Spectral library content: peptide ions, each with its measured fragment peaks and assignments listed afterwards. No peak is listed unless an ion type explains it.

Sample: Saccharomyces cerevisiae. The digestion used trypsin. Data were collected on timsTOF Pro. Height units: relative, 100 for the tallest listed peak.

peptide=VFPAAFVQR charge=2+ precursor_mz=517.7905
219.149 8 a(2)
240.136 4 internal PAA
247.149 5 b(2)
375.206 2 internal FVQ
386.213 3 y(7)-NH3++
402.248 7 y(3)
468.262 2 y(8)++
549.315 16 y(4)
620.349 28 y(5)
691.386 33 y(6)
788.440 100 y(7)
Assignment confidence: 99%

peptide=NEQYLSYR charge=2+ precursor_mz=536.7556
216.099 6 a(2)
244.092 3 b(2)
264.132 2 internal QY-CO
269.655 3 y(4)++
292.129 2 internal QY
338.181 11 y(2)
344.154 3 a(3)
372.151 12 b(3)
405.210 3 internal QYL
408.184 6 y(3)-NH3
425.213 53 y(3)
479.735 2 y(7)++
518.185 2 b(4)-NH3
520.290 2 y(4)-H2O
683.342 4 y(5)-H2O
701.360 100 y(5)
812.388 15 y(6)-NH3
829.417 66 y(6)
940.446 2 y(7)-H2O
958.465 6 y(7)
Assignment confidence: 99%

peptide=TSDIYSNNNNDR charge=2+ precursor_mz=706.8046
229.118 6 internal DI
286.103 11 b(3)-H2O
290.150 5 y(2)
304.112 92 b(3)
316.152 9 internal SDI
389.202 16 a(4)
417.196 67 b(4)
498.706 18 y(8)++
501.209 13 y(4)-NH3
518.228 9 y(4)
552.267 15 a(5)
580.258 36 b(5)
612.771 8 y(10)++
632.272 60 y(5)
649.284 5 b(6)-H2O
656.281 8 y(11)++
656.784 9 y(11)++ iso1
697.806 38 p-H2O++
746.314 6 y(6)
781.331 6 b(7)
816.312 7 y(7)-NH3
833.353 63 y(7)
895.376 6 b(8)
979.370 15 y(8)-NH3
996.410 87 y(8)
1109.507 12 y(9)
1224.530 7 y(10)
1412.602 100 p
Assignment confidence: 99%

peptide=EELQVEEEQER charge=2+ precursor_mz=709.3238
259.092 12 b(2)
354.167 5 b(3)-H2O
371.189 15 internal ELQ
372.177 25 b(3)
432.219 12 y(3)
482.219 22 b(4)-H2O
500.234 26 b(4)
514.730 10 y(8)-H2O++
515.220 6 y(8)-NH3++
523.740 11 y(8)++
561.260 24 y(4)
580.283 35 y(9)++
599.298 30 b(5)
644.806 5 y(10)++
673.274 5 y(5)-NH3
690.301 56 y(5)
728.334 7 b(6)
801.341 11 y(6)-H2O
819.342 88 y(6)
918.415 63 y(7)
1046.465 36 y(8)
1417.643 100 p
Assignment confidence: 99%

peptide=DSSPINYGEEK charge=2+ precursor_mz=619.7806
272.089 8 b(3)-H2O
276.153 5 y(2)
290.099 3 b(3)
325.186 1 internal PIN
369.142 1 b(4)-H2O
387.148 2 b(4)
462.219 7 y(4)
472.235 2 a(5)
479.175 1 internal YGEE
500.230 3 b(5)
509.745 10 y(9)-H2O++
614.274 1 b(6)
625.281 14 y(5)
722.301 3 y(6)-NH3
739.322 27 y(6)
777.339 1 b(7)
835.369 1 y(7)-NH3
852.410 11 y(7)
931.445 2 y(8)-H2O
949.460 100 y(8)
1018.483 19 y(9)-H2O
1036.491 34 y(9)
Assignment confidence: 99%